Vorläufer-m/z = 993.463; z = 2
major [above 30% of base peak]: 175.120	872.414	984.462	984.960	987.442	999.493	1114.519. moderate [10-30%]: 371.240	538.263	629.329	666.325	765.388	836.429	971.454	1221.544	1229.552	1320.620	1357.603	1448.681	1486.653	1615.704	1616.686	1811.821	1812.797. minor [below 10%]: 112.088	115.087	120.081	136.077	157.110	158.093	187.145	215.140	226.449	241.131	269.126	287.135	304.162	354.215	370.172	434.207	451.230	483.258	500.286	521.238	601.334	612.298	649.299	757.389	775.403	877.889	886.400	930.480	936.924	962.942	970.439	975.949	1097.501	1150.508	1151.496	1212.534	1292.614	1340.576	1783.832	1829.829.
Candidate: ITREEQDDYAVQSFER [99%]
PTMs: none
Formula: C84H128N24O32
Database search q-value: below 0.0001
Neutral mass: 1984.911 Da
Marked peaks:
y1 175.120
y2 304.162
y3 451.230
y4 538.263
y5 666.325
y6 765.388
y7 836.429
y8 999.493
y9 1114.519
y10 1229.552
y11 1357.603
y12 1486.653
y13 1615.704
y14(2+) 886.400
y15(2+) 936.924
b2 215.140
b3 371.240
b4 500.286
b5 629.329
b6 757.389
b7 872.414
b8 987.442
b9 1150.508
b10 1221.544
b11 1320.620
b12 1448.681
b15 1811.821
y1-H2O 157.110
y1-NH3 158.093
y2-NH3 287.135
y3-NH3 434.207
y4-NH3 521.238
y5-NH3 649.299
y9-NH3 1097.501
y10-NH3 1212.534
y11-NH3 1340.576
y14-NH3(2+) 877.889
b3-NH3 354.215
b4-NH3 483.258
b5-NH3 612.298
a2 187.145
a5 601.334
a11 1292.614
a15 1783.832
precursor-H2O(2+) 984.462
precursor-NH3(2+) 984.960
Imm-R-NH3 112.088
Imm-F 120.081
Imm-Y 136.077

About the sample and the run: The sample was digested using trypsin. Precursor fragmentation: HCD.